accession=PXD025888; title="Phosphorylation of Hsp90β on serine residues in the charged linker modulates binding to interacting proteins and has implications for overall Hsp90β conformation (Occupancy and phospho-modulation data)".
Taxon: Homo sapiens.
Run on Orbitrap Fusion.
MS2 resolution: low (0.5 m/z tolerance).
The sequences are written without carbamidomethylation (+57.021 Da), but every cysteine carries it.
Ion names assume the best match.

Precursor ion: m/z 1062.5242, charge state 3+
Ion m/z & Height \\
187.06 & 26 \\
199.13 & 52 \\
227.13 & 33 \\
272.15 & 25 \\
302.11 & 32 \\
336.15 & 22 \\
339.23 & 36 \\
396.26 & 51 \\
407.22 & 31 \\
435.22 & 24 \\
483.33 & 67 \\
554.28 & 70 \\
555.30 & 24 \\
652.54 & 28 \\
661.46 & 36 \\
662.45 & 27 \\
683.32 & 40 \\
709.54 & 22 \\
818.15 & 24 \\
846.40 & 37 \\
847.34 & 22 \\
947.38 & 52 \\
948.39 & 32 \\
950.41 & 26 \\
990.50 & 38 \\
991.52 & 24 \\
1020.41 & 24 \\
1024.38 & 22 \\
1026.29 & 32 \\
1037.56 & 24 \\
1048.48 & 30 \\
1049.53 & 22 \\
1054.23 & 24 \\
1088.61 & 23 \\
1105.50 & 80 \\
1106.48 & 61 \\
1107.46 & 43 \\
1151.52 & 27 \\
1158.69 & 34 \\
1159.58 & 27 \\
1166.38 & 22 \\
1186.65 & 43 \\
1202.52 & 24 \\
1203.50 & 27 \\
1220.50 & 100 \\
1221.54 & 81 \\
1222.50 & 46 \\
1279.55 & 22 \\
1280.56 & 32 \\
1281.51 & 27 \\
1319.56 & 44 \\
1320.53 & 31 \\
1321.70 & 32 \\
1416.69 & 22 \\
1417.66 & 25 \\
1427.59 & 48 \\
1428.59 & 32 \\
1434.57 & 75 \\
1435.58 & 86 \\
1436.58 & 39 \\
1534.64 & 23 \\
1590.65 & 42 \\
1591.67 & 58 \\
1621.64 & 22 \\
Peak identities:
* 339.23 = y3 +PSK[Label:13C(6)15N(2)]
* 396.26 = y4 +G
* 483.33 = y5 +S
* 554.28 = y6 +A
* 846.40 = y8 +YE
* 947.38 = y9 +T
* 1048.48 = y10 +T
* 1105.50 = y11 +G
* 1220.50 = y12 +D
* 1319.56 = y13 +V
* 1434.57 = y14 +D
* 227.13 = b2 +LL
* 990.50 = b10
* 1186.65 = b12 +PV
* 1203.50 = y12-17
* 818.15 = b16-18(2+)
* 199.13 = a2
* 683.32 = y7 or b7
* 1202.52 = y23(2+) or y12-18
* 1416.69 = b14-18 or y14-18
* 1417.66 = b14-17 or y14-17
* 555.30 = y6 iso1
* 847.34 = y8 iso1
* 948.39 = y9 iso1
* 991.52 = b10 iso1
* 1049.53 = y10 iso1
* 1106.48 = y11 iso1
* 1221.54 = y12 iso1
* 1320.53 = y13 iso1
Sequence: LLSQSGPVHAPVFTMSVDVDGTTYEASGPSK[Label:13C(6)15N(2)]
Confidence in the match: firm, 99%
Modified residues: a heavy SILAC label on K31
Formula: C133[13C]6H217N33[15N]2O48S
Precursor error: +0.9 ppm
Share of listed intensity explained: 53%
Protein match: Spermatid perinuclear RNA-binding protein (STRBP, Q96SI9)
Organism: Homo sapiens
Neutral mass: 3184.551 Da
Residues whose order the peaks leave open: S3-A10, P11-V12, F13-V17, Y24-E25, P29-K31